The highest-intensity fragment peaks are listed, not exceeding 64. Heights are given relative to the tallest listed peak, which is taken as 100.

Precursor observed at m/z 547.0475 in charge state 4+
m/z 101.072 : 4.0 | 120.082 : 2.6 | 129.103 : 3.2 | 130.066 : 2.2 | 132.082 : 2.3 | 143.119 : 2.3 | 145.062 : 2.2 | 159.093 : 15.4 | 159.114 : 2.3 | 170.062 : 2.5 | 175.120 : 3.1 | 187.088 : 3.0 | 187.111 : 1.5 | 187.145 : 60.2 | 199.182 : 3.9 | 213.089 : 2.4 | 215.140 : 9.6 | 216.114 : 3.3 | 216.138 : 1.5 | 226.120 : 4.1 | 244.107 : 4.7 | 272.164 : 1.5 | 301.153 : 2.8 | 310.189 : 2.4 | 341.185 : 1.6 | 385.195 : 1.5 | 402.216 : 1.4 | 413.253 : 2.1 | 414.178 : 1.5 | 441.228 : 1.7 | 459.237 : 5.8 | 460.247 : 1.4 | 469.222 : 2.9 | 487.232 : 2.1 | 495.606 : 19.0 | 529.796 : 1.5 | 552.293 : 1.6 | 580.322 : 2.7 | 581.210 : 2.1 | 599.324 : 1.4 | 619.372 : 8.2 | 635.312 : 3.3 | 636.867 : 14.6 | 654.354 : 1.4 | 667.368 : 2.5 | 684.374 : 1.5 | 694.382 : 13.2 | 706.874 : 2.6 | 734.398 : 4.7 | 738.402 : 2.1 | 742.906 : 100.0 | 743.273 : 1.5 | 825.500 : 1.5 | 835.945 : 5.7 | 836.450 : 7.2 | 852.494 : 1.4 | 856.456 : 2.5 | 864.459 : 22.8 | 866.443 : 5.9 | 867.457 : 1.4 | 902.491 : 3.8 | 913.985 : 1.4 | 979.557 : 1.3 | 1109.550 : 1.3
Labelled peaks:
y13++ 742.906
a2 187.145
y15++ 864.459
y13+++ 495.606
imm. W 159.093
y11++ 636.867
y12++ 694.382
b2 215.140
y5 619.372
y14++ 13C 836.450
y14++ 835.945
y13-NH3++ 734.398
internal-GW 244.107
y8 902.491
internal-GW-CO 216.114
y1 175.120
internal-GSVG 301.153
y10++ 580.322
y5++ 310.189
internal-PD 213.089
internal-GS 145.062
b4-H2O 341.185
b3 272.164
y9++ 529.796
y16++ 913.985
Proposed peptide: TIGSVGWPDLTRPGEPPHLR - high
Mods: none
Chemical formula: C98H153N29O28
Monoisotopic mass: 2184.1440 Da
Precursor mass error: +7.7 ppm
Share of listed intensity explained: 78%
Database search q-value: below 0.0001
Observed mass: 2184.161 Da
Order not shown by the fragments: T1-I2, P13-E15, P16-L19

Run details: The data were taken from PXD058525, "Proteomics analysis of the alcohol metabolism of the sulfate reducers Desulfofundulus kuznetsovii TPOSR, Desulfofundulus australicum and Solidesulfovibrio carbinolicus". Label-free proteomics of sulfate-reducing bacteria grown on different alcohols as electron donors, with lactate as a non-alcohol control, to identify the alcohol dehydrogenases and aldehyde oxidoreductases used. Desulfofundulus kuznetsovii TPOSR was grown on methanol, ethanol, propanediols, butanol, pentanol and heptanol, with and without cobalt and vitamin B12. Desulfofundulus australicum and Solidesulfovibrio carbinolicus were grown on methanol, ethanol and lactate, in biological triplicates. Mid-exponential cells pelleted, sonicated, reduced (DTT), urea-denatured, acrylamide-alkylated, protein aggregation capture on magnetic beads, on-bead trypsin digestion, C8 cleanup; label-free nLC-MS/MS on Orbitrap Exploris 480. Sample details: material: cells; genotype: wild type; treatment: electron donor: methanol; dose: 20 mM; medium: sulfate basal medium with cobalt and vitamin B12; time: mid-exponential phase. Proteins were proteolysed with trypsin. Mass spectrometer: Orbitrap Exploris 480. Fragmentation method: HCD.